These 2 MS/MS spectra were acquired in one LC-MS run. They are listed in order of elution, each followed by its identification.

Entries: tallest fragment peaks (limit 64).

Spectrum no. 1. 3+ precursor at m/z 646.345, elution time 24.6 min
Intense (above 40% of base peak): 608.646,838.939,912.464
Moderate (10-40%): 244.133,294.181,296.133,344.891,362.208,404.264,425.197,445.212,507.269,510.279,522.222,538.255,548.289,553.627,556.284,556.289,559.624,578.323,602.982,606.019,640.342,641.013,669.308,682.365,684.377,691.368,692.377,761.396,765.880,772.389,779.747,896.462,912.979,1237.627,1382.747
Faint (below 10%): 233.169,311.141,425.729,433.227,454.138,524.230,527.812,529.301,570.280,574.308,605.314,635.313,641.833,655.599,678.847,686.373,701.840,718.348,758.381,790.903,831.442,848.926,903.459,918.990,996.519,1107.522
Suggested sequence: LFTGHPETLEKFDKFK
Assignment confidence: 0.99
Other possibilities: none found
Chemical formula: C92H137N21O25
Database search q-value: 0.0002
Annotated peaks:
y14^2	838.94
y15^2	912.46
y15^3	608.65
b5	556.29
y11^2	691.37
y5	684.38
y2	294.18
y14^3	559.62
internal TGH	296.13
y3-H2O	404.26
prec-H2O^3	640.34
y11-H2O^2	682.37
y9^2	578.32
b3	362.21
internal PETLE	570.28
b9	996.52
a2	233.17
y15-H2O^2	903.46
b13^2	758.38

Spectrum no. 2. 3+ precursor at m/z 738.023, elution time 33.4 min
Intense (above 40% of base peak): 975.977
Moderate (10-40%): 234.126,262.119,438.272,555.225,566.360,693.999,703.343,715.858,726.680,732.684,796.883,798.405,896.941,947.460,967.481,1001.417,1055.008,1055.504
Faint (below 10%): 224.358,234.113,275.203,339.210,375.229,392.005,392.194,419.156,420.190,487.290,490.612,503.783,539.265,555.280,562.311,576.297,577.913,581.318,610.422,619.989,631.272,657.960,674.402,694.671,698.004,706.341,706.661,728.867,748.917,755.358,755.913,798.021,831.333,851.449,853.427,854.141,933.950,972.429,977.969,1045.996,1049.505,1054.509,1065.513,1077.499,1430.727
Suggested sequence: NFGTSLYSMIKGDTSGDYKK
Assignment confidence: 0.90
Other possibilities: none found
Chemical formula: C97H150N24O33S
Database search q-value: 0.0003
Annotated peaks:
y18^2	975.98
y16^2	896.94
y17^2	947.46
a2	234.13
b2	262.12
y7	798.41
y3	438.27
y14^2	796.88
y18-NH3^2	967.48
y19^2	1049.51
y15^2	853.43
b4	420.19
y13-H2O^2	706.34
y2	275.20
a4	392.19

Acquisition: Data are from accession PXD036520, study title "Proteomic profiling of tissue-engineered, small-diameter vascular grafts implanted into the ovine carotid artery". organism=Ovis aries. Proteins were proteolysed with trypsin. Spectra from timsTOF Pro.